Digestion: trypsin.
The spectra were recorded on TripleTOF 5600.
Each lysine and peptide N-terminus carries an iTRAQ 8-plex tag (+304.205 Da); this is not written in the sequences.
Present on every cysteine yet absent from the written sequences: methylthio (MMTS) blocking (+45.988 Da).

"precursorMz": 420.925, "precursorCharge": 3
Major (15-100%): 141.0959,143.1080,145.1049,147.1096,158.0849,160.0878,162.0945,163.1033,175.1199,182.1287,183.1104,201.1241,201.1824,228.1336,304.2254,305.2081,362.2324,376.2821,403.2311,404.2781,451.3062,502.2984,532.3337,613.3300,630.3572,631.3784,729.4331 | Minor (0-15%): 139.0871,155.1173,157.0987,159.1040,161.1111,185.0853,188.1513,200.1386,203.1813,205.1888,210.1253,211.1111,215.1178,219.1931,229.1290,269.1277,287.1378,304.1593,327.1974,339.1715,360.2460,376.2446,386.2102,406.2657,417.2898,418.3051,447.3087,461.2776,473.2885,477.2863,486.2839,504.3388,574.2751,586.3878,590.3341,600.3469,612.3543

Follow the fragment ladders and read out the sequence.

The precursor at m/z 420.925 with charge 3+ has a neutral mass of 1259.753 Da.

y ions: C-terminus first, starting mass water plus a proton (19.018):
y1 175.1199: +156.1021 = R
y2 304.1593: +129.0394 = E
y3 403.2311: +99.0718 = V
y4 502.2984: +99.0673 = V
y5 630.3572: +128.0588 = Q
y6 729.4331: +99.0759 = V
Delta (MH+ - last y): 531.33 = a gap that may be A + R, or L/I + N, or Q + V, after taking off the terminal +304.21 (this step gives no order)

b series, read from the N-terminus, beginning at a proton (1.007):
b1 404.2781: +403.2708 = V with the terminal +304.21
b2 532.3337: +128.0556 = Q

The peptide comes out as VQVQVVER, calculated mass 1259.750 Da.

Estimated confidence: high, 99%
Matched peaks: 175.1199: y1, 304.1593: y2, 403.2311: y3, 502.2984: y4, 630.3572: y5, 729.4331: y6, 404.2781: b1, 532.3337: b2, 287.1378: y2-NH3, 386.2102: y3-NH3, 612.3543: y5-H2O, 613.3300: y5-NH3, 376.2821: a1, 504.3388: a2